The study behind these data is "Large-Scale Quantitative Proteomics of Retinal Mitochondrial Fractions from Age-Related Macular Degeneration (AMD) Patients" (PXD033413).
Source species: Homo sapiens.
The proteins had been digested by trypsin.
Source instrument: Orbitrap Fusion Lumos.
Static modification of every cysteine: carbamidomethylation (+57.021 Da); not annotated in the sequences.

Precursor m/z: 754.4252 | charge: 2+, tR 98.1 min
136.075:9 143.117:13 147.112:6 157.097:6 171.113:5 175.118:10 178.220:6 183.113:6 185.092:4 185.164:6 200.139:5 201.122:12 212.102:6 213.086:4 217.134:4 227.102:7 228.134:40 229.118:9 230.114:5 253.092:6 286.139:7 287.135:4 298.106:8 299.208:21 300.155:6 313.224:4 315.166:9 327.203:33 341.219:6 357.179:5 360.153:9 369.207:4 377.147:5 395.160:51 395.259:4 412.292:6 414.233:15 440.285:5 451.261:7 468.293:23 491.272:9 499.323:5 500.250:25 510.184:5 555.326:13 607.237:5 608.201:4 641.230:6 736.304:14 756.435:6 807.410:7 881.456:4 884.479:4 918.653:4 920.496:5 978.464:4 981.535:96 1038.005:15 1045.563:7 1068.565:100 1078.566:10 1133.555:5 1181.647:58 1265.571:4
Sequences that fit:
* GGLVISPESLSPPVR | confident
PTMs: none | Monoisotopic mass: 1506.8406 Da | Precursor mass error: -3.1 ppm | Cleavages seen: 8 of 14 | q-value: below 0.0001 | Protein: Acyl-CoA dehydrogenase family member 10 (ACAD10, Q6JQN1) | Species: Homo sapiens
Interpreted peaks:
175.12 y1
468.29 y4
555.33 y5
884.48 y8
981.54 y9
491.27 y9++
1068.57 y10
1181.65 y11
228.13 b3
327.20 b4
440.29 b5
451.26 y4-NH3
200.14 a3
299.21 a4
412.29 a5
157.10 int. SP-CO
183.11 int. IS-H2O
185.09 int. SP
201.12 int. IS
227.10 int. PE
Probable second peptide in the scan: VADALTNAVAHVDDM(+15.99)PNALSALSDLHAHK (4+, m/z 753.87): y1 147.11, b2 171.11, b3 286.14, y7 807.41, y8 920.50, y10 1078.57